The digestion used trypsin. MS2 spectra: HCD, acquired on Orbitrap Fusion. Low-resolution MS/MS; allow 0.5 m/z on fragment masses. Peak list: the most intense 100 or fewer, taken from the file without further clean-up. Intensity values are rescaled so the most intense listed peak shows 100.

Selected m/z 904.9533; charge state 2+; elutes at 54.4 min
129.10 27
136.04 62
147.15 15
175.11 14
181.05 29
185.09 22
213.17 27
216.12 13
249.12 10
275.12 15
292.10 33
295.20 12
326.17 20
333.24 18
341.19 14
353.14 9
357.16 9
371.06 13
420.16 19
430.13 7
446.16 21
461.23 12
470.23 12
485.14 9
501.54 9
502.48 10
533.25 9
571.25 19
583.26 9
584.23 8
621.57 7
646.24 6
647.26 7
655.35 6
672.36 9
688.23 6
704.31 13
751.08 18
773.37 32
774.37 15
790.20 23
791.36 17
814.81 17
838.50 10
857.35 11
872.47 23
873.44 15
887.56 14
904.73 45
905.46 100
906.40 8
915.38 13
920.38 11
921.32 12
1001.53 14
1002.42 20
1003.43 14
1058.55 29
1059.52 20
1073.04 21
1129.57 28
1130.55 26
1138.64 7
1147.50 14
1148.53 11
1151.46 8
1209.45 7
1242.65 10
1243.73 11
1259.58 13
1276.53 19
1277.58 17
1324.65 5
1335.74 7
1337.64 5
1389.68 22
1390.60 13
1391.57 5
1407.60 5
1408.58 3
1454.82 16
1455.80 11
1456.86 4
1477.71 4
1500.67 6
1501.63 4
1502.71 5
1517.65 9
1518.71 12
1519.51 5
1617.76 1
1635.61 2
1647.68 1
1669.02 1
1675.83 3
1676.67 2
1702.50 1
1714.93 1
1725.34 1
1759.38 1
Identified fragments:
b2+	292.10
y6-H2O+	773.37
y1-H2O+	129.10
y11+	1389.68
y10+	1276.53
b3+	420.16
y2+	333.24
y6+	791.36
y10+ isotope	1277.58
y1+	147.15
b2-NH3+	275.12
y9+	1147.50
b8-NH3+	1001.53
y5+	704.31
y11+ isotope	1390.60
y10-NH3+	1259.58
y3+	461.23
y9+ isotope	1148.53
y7+	920.38
b4+	533.25
y12+	1517.65
y4+	647.26
Peptide call: YQQLENLESGWKWK
Match confidence: secure, 99%
Elemental formula: C84H121N21O24; Mass error: +1.5 ppm; Matched intensity: 26%; Bond coverage: 11 of 13; Measured neutral mass: 1807.892 Da